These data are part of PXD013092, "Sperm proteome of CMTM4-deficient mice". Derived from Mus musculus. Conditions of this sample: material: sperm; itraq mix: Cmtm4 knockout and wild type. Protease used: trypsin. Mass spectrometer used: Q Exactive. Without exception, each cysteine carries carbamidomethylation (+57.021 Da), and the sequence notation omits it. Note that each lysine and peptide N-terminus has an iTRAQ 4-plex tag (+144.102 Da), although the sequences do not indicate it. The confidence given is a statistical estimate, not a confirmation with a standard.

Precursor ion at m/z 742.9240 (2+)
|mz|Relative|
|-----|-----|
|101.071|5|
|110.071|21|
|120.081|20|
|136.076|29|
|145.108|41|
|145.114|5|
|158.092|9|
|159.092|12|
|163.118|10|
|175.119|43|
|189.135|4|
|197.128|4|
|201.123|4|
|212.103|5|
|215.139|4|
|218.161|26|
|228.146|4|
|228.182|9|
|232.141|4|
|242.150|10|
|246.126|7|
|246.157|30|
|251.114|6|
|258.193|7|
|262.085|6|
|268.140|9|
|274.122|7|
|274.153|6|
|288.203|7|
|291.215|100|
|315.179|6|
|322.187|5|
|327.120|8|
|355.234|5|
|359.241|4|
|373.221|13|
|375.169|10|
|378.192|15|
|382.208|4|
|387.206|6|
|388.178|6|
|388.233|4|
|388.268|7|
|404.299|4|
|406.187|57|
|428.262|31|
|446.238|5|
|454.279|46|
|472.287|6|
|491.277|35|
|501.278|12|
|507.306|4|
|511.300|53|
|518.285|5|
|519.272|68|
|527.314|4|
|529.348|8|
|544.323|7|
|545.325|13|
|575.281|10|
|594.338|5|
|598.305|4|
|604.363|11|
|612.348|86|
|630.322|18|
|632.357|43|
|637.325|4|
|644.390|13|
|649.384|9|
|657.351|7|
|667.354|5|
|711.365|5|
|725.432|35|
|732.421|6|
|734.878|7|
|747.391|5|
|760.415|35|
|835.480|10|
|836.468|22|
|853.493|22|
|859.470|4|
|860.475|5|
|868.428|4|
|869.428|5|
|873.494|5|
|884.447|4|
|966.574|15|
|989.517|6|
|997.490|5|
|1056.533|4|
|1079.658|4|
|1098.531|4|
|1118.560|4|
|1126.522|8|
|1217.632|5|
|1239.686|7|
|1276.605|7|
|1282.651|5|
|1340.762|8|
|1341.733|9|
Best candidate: TCLLQITGYK (0.99)
Modifications: only the fixed ones
Chemical formula: C61[13C]6H113N15[15N]2O18S
Cleavages seen: 9 of 9
From protein: ELMO domain-containing protein 2 (Elmod2, Q8BGF6)
Taxon: Mus musculus
Precursor neutral mass: 1483.833 Da
Residues the ladder does not order: none
Peak assignments: 101.07 immonium Q | 136.08 immonium Y | 145.11 intact tag | 197.13 internal IT-H2O | 215.14 internal IT | 218.16 a1+ | 242.15 internal LQ | 246.13 internal CL-CO | 246.16 b1+ | 274.12 internal CL | 291.22 y1+ | 355.23 internal LLQ | 378.19 a2+ | 387.21 internal CLL | 388.18 b2-H2O+ | 406.19 b2+ | 454.28 y2+ | 491.28 a3+ | 511.30 y3+ | 519.27 b3+ | 594.34 y4-H2O+ | 604.36 a4+ | 612.35 y4+ | 632.36 b4+ | 725.43 y5+ | 732.42 a5+ | 760.42 b5+ | 835.48 y6-H2O+ | 836.47 y6-NH3+ | 853.49 y6+ | 873.49 b6+ | 966.57 y7+ | 1079.66 y8+ | 1239.69 y9+